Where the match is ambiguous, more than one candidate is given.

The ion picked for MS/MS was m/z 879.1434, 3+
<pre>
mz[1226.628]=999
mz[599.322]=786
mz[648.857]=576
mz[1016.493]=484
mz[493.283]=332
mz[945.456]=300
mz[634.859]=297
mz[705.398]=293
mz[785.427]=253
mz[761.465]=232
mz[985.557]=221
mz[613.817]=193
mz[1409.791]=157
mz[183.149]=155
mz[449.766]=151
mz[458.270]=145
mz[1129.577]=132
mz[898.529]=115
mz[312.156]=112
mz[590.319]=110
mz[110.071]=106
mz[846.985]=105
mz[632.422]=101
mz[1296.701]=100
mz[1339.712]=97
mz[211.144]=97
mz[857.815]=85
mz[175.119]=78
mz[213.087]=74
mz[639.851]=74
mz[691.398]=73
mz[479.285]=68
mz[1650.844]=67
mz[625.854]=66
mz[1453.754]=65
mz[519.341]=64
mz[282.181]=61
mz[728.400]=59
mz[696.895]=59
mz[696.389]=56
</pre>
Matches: {"(itraq8)-TLLEHSPDVLPIAC(cam)GGGGVPVSR": "very strong"}
Mods: an iTRAQ 8-plex tag on the N-terminus and carbamidomethylation on C14
Molecular formula: C108[13C]7H191N32[15N]O35S
Calculated monoisotopic mass: 2634.4106 Da
Mass error: -0.9 ppm
Explained intensity: 90%
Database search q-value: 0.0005
From protein: Carbamate kinase (PHATRDRAFT_24238, B7GEM7)
Position in protein: 165-187
Organism: Phaeodactylum tricornutum
Order taken from the database: T1-L2, P7-D8, G16-V19, P20-S22
Interpreted peaks:
<pre>
mz[1226.628]=999 <y13>
mz[599.322]=786 <b8++>
mz[648.857]=576 <b9++>
mz[1016.493]=484 <y11>
mz[493.283]=332 <b6++>
mz[945.456]=300 <y10>
mz[634.859]=297 <?>
mz[705.398]=293 <b10++>
mz[785.427]=253 <y9>
mz[761.465]=232 <b4>
mz[985.557]=221 <b6>
mz[613.817]=193 <y13++>
mz[1409.791]=157 <b10>
mz[183.149]=155 <int. LP-CO>
mz[449.766]=151 <b5++>
mz[458.270]=145 <y4>
mz[1129.577]=132 <y12>
mz[898.529]=115 <b5>
mz[312.156]=112 <int. PDV>
mz[590.319]=110 <b8-H2O++>
mz[110.071]=106 <immonium H>
mz[846.985]=105 <?>
mz[632.422]=101 <b3>
mz[1296.701]=100 <b9>
mz[1339.712]=97 <y14>
mz[211.144]=97 <int. LP>
mz[857.815]=85 <?>
mz[175.119]=78 <y1>
mz[213.087]=74 <int. PD>
mz[639.851]=74 <b9-H2O++>
mz[691.398]=73 <?>
mz[479.285]=68 <?>
mz[1650.844]=67 <y17>
mz[625.854]=66 <?>
mz[1453.754]=65 <?>
mz[519.341]=64 <b2>
mz[282.181]=61 <int. PIA>
mz[728.400]=59 <y8>
mz[696.895]=59 <b10-H2O++ isotope>
mz[696.389]=56 <b10-H2O++>
</pre>

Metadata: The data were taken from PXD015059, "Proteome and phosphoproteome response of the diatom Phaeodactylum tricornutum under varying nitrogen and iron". The biological material was derived from Phaeodactylum tricornutum. Sample conditions: material: cells. The protease here was trypsin. Instrument = LTQ Orbitrap Velos.